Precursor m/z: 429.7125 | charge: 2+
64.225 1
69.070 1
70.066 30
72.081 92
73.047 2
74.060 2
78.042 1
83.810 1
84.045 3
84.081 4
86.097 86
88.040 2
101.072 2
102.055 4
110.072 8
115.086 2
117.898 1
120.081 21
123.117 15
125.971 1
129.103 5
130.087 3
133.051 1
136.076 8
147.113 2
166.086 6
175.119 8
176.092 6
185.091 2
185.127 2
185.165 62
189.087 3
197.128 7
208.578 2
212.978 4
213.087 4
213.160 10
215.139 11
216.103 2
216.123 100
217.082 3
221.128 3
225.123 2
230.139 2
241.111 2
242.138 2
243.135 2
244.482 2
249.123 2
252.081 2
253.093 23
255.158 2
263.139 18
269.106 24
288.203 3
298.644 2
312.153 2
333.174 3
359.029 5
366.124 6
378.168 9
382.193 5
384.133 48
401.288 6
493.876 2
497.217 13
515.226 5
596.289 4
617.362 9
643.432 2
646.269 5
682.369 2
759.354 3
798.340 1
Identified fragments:
72.081 → imm V
86.097 → imm L/I
185.165 → a(2)
384.133 → MHD internal
70.066 → imm P
269.106 → MH internal
253.093 → HD internal
120.081 → imm F
263.139 → y(2)
497.217 → y(4)-18
213.160 → b(2)
378.168 → y(3)
110.072 → imm H
166.086 → y(1)
515.226 → y(4)
646.269 → y(5)
382.193 → IMH internal
596.289 → b(5)
213.087 → DP internal
759.354 → y(6)
185.091 → DP-28 internal
241.111 → MH-28 internal
298.644 → b(5)^2
88.040 → imm D
Top hit: VIMHDPF
Chance of being right: 0.85
Close rivals: n/a
Modifications: none | Molecular formula: C40H59N9O10S | Calculated monoisotopic mass: 857.4106 Da | Precursor error: -0.1 ppm | Share of listed intensity explained: 64% | Backbone bonds with an ion: 6 of 6 | Measured neutral mass: 857.410 Da | Residues whose order the peaks leave open: none

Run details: The sample under study is from Bos taurus. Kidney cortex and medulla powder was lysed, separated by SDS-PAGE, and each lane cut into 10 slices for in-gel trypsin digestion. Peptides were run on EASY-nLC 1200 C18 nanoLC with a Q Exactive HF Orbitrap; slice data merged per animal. Recorded for this sample: strain: German Holstein; material: kidney cortex and medulla; medium: total mixed ration, 15% crude protein. The sample was digested using trypsin. Acquisition was done on Q Exactive HF.